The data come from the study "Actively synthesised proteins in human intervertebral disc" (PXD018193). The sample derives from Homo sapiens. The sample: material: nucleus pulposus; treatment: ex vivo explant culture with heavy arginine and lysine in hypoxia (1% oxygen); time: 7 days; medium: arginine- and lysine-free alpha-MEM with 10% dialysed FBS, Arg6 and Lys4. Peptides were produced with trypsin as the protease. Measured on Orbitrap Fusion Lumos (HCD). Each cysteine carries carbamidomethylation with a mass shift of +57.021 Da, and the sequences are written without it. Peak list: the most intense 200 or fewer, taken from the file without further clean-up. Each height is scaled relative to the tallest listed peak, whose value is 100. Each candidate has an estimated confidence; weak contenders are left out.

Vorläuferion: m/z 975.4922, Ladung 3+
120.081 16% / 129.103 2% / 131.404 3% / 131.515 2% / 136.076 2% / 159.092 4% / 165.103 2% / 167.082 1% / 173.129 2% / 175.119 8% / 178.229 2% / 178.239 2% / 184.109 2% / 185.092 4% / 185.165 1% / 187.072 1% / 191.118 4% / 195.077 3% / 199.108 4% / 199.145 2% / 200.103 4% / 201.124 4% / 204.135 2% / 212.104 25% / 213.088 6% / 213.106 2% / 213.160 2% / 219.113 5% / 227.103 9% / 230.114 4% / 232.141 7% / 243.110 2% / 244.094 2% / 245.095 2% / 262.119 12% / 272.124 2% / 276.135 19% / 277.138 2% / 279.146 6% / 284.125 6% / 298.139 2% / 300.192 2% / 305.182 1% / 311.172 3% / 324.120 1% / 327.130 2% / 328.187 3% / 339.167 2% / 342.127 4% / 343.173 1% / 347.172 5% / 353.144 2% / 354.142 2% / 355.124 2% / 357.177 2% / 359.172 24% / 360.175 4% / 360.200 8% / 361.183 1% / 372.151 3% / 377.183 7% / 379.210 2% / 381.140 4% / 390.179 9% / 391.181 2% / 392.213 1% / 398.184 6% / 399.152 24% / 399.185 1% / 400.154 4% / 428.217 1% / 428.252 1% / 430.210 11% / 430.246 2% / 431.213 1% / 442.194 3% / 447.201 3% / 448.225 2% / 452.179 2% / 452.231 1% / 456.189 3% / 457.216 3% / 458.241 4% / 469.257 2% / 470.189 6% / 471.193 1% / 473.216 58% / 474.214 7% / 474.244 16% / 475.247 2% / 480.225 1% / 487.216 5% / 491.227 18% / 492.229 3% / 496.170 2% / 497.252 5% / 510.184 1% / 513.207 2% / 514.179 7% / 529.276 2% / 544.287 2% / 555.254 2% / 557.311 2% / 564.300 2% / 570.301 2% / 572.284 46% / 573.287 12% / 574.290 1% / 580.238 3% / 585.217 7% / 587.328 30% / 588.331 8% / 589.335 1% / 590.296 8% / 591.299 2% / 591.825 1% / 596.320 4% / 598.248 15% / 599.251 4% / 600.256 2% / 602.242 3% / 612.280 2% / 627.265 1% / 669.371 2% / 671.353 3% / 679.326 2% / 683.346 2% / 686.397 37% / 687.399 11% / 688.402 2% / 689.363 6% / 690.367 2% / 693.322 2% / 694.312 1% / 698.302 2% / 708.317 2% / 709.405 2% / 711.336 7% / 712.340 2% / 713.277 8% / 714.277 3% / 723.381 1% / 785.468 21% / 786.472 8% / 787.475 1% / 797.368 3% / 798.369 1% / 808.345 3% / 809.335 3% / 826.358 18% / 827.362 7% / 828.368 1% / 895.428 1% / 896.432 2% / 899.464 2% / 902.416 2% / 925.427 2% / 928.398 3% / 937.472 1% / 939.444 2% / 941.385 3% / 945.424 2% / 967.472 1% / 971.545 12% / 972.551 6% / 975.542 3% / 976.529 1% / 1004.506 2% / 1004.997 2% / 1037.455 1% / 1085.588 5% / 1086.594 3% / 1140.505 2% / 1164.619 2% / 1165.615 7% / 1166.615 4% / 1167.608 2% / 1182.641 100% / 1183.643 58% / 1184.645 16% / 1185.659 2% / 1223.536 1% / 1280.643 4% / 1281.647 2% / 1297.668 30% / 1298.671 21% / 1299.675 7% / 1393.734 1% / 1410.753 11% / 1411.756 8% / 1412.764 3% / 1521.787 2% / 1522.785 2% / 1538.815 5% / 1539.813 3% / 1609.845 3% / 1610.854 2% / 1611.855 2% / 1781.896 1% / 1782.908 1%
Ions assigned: y1+ 175.119; y2+ 232.141; y3+ 360.200; y4+ 474.244; y5+ 587.328; y6+ 686.397; y7+ 785.468; y8+ 971.545; y9+ 1085.588; y10+ 1182.641; y10++ 591.825; y11+ 1297.668; y12+ 1410.753; y13+ 1538.815; y14+ 1609.845; y16+ 1781.896; y18++ 1004.506; y25+++ 937.472; b2+ 262.119; b3+ 390.179; b4+ 491.227; b5+ 590.296; b6+ 689.363; y3-NH3+ 343.173; y4-NH3+ 457.216; y5-NH3+ 570.301; y6-NH3+ 669.371; y10-NH3+ 1165.615; y11-NH3+ 1280.643; y12-NH3+ 1393.734; y13-NH3+ 1521.787; b4-H2O+ 473.216; b5-H2O+ 572.284; b6-H2O+ 671.353; b8-H2O+ 899.464; int. TV-CO 173.129; int. PN-CO 184.109; int. DP-CO 185.092; int. VL-CO 185.165; int. EG 187.072; int. PE-CO 199.108; int. VV 199.145; int. AQ 200.103; int. TV 201.124; int. PN 212.104; int. DP 213.088; int. VL 213.160; int. PE 227.103; int. QT 230.114; int. NQ 243.110; int. GDA 244.094; int. FQ 276.135; int. PEG 284.125; int. TVV 300.192; int. DPN 327.130; int. VLD 328.187; int. QID 357.177; int. FQT-H2O 359.172; int. GDAQ 372.151; int. FQT 377.183; int. PNW 398.184; int. DPEG 399.152; int. DAQI 428.217; int. QTVV 428.252; int. PEGDA 470.189; int. PNWV 497.252; int. DPNW 513.207; int. PNWVV 596.320; int. PEGDAQ 598.248; int. PNWVVL 709.405; imm(F) 120.081; imm(W) 159.092; int. PN isotope 213.106; int. FQ isotope 277.138; int. FQT-H2O isotope 360.175; b3+ isotope 391.181; int. PNW isotope 399.185; int. DPEG isotope 400.154; int. PEGDA isotope 471.193; b4-H2O+ isotope 474.214; y4+ isotope 475.247; b4+ isotope 492.229; b5-H2O+ isotope 573.287; b5-H2O+ 2nd isotope 574.290; y5+ isotope 588.331; y5+ 2nd isotope 589.335; b5+ isotope 591.299; int. PEGDAQ isotope 599.251; int. PEGDAQ 2nd isotope 600.256; y6+ isotope 687.399; y6+ 2nd isotope 688.402; b6+ isotope 690.367; y7+ isotope 786.472; y7+ 2nd isotope 787.475; y8+ isotope 972.551; y9+ isotope 1086.594; y10-NH3+ isotope 1166.615; y10+ isotope 1183.643; y10+ 2nd isotope 1184.645; y11-NH3+ isotope 1281.647; y11+ isotope 1298.671; y11+ 2nd isotope 1299.675; y12+ isotope 1411.756; y12+ 2nd isotope 1412.764; y13-NH3+ isotope 1522.785; y13+ isotope 1539.813; y14+ isotope 1610.854; y14+ 2nd isotope 1611.855; y16+ isotope 1782.908
First choice: (carb)-AFQTVVLDPEGDAQIDPNWVVLNQGR - fair
Precursor neutral mass: 2923.455 Da